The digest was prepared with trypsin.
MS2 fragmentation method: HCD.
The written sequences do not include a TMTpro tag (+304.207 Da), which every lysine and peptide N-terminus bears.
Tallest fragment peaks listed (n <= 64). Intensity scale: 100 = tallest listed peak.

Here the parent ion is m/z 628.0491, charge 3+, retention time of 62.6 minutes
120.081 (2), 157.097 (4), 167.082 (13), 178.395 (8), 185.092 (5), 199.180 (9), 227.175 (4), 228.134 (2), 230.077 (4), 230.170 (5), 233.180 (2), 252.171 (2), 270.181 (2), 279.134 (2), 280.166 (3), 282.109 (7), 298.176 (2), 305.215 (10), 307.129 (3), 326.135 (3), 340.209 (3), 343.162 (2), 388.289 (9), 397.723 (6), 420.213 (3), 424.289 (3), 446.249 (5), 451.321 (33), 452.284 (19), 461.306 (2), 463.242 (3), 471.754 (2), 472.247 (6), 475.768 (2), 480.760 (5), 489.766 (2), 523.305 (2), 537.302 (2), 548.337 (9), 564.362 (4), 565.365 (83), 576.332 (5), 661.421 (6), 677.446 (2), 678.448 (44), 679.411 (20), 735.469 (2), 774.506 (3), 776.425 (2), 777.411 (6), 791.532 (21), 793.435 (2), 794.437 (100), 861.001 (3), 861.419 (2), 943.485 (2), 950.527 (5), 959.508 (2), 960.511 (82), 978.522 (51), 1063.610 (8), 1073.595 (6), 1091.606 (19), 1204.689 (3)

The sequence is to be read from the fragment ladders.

The uncharged mass of the precursor at m/z 628.0491 (3+) is 1881.125 Da.

y series, read from the C-terminus, beginning at water plus a proton (19.018):
y1 451.321: +432.303 = K(+304.21)
y3 678.448: +227.127 = a gap that could be A + R, or L/I + N, or Q + V
y4 791.532: +113.084 = L/I
Step from the last y ion to MH+: 1090.60 = an open gap

b ions in order from the N-terminus, measured from a proton (1.007):
b1 452.284: +451.277 = F with the terminal +304.21
b2 565.365: +113.081 = L/I
b3 679.411: +114.046 = N
b4 794.437: +115.026 = D
b6 978.522: +184.085 = a gap that could be P + S
b7 1091.606: +113.084 = L/I
b8 1204.689: +113.083 = L/I
Final b -> MH+ less water: 659.43 = an open gap

Sequence with mass gaps: FLND<gap 184.085>LL<gap 227.127>K. Leu and Ile weigh the same, so both are written L.

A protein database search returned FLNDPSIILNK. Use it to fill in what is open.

The gap of 184.085 is PS, calculated 184.085.
The gap of 227.127 is LN, calculated 227.127.
Its calculated mass is 1881.122 Da, and the precursor gives 1881.125.

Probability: 99%
What each peak is: 120.081 imm(F), 157.097 PS-CO internal, 167.082 PS-H2O internal, 185.092 PS internal, 199.180 II-CO internal, 227.175 II internal, 228.134 LN internal, 230.077 ND internal, 280.166 PSI-H2O internal, 298.176 PSI internal, 305.215 tag ion, 343.162 LND internal, 424.289 a1, 451.321 y1, 452.284 b1, 548.337 y2-NH3, 565.365 b2, 661.421 y3-NH3, 678.448 y3, 679.411 b3, 774.506 y4-NH3, 776.425 b4-H2O, 777.411 b4-NH3, 791.532 y4, 794.437 b4, 950.527 a6, 960.511 b6-H2O, 978.522 b6, 1063.610 a7, 1073.595 b7-H2O, 1091.606 b7, 1204.689 b8